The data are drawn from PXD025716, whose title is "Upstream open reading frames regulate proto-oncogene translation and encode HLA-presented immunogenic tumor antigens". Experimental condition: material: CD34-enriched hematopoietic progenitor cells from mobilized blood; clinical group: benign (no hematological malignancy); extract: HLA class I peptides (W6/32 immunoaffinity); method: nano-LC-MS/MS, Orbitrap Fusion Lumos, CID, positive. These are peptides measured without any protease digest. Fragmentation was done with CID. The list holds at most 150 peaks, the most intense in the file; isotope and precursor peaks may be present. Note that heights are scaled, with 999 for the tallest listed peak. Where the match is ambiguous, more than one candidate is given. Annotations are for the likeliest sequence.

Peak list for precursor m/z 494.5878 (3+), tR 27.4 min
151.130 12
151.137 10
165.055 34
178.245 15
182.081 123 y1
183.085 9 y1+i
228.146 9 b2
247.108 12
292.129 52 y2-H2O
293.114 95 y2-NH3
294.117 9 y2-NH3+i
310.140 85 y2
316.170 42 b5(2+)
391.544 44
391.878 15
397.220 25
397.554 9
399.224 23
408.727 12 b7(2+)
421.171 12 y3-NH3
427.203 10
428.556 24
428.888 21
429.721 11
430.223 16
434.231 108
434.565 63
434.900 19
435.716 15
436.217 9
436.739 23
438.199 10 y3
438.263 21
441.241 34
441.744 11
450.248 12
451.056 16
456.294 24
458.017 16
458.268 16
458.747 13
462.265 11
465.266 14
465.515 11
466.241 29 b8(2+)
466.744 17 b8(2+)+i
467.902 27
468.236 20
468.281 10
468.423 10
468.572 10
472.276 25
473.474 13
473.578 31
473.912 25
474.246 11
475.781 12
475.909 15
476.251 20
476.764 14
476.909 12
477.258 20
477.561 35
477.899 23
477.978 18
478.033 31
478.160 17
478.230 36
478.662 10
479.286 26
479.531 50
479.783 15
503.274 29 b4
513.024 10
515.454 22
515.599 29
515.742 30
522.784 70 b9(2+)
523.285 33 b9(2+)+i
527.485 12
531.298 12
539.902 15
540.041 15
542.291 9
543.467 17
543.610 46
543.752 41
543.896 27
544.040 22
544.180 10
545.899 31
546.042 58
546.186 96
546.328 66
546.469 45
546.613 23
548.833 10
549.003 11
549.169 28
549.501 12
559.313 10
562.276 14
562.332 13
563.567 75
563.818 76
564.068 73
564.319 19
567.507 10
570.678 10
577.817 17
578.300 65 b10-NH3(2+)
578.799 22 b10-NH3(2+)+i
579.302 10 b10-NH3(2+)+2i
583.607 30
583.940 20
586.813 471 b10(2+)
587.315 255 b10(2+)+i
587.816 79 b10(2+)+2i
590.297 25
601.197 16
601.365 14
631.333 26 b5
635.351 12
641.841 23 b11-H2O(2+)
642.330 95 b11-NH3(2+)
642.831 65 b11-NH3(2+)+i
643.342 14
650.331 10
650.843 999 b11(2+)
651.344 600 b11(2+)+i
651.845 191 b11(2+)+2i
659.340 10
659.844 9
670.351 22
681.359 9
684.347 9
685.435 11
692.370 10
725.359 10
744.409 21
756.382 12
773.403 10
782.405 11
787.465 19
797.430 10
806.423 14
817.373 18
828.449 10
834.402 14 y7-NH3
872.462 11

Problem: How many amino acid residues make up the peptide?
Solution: The peptide is 12 residues long.

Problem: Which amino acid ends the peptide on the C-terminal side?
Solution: Tyrosine [Y].

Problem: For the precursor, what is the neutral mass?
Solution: 1480.742 Da = 3 × (m/z − 1.00728).

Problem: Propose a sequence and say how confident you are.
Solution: ARFQQGKDLQQY
Confidence in the match: 0.99

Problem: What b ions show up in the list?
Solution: b2, b4, b5, b7, b8, b9, b10 and b11.

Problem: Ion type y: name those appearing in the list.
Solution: y1, y2 and y3.